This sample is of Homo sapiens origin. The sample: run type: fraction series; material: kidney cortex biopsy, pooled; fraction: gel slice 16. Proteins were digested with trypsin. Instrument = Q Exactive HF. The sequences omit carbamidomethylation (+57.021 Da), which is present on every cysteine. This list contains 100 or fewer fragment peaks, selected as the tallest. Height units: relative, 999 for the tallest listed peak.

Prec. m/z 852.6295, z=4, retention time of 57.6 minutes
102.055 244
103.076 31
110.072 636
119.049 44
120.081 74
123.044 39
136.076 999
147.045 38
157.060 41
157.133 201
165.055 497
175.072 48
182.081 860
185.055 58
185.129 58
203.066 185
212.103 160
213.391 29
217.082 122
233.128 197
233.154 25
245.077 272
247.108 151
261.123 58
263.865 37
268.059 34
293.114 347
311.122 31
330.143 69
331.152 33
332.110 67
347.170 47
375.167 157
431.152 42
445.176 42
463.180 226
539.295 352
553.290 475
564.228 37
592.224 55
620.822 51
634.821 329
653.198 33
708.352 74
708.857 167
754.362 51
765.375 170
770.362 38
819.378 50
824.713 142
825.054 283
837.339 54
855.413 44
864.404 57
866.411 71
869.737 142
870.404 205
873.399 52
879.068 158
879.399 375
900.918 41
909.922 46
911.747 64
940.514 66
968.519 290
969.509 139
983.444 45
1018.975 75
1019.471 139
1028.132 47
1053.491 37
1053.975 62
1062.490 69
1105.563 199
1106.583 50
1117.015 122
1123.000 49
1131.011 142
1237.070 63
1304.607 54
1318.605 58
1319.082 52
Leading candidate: AIDGLDRNLHYFNSDSFASHPNYPYSDEY
Confidence in the match: 0.99
Close rivals: none
Mods: none
Calculated mass: 3406.4803 Da
Mass error: +2.5 ppm
Bond coverage: 16 of 28
Protein match: Aldo-keto reductase family 1 member C3 (AKR1C3, P42330)
Location: 295-323
Marked peaks:
| m/z | ion |
|---|---|
| 182.08 | y1 |
| 311.12 | y2 |
| 185.13 | b2 |
| 968.52 | b9 |
| 1105.56 | b10 |
| 553.29 | b10 2+ |
| 634.82 | b11 2+ |
| 708.35 | b12 2+ |
| 765.38 | b13 2+ |
| 866.41 | b15 2+ |
| 909.92 | b16 2+ |
| 983.44 | b17 2+ |
| 1018.98 | b18 2+ |
| 1062.49 | b19 2+ |
| 1131.01 | b20 2+ |
| 754.36 | b20 3+ |
| 824.71 | b22 3+ |
| 879.07 | b23 3+ |
| 293.11 | y2-H2O |
| 900.92 | b16-H2O 2+ |
| 1053.49 | b19-H2O 2+ |
| 1053.98 | b19-NH3 2+ |
| 157.13 | a2 |
| 940.51 | a9 |
| 175.07 | int SD-CO |
| 185.06 | int SD-H2O |
| 203.07 | int SD |
| 212.10 | int PN |
| 217.08 | int DE-CO |
| 233.13 | int YP-CO |
| 245.08 | int DE |
| 261.12 | int YP |
| 332.11 | int SDE |
| 375.17 | int PNY |
| 463.18 | int PYSD |
| 592.22 | int PYSDE |
| 102.06 | imm. E |
| 110.07 | imm. H |
| 120.08 | imm. F |
| 136.08 | imm. Y |
| 825.05 | b22 3+ isotope |
| 879.40 | b23 3+ isotope |
| 1019.47 | b18 2+ isotope |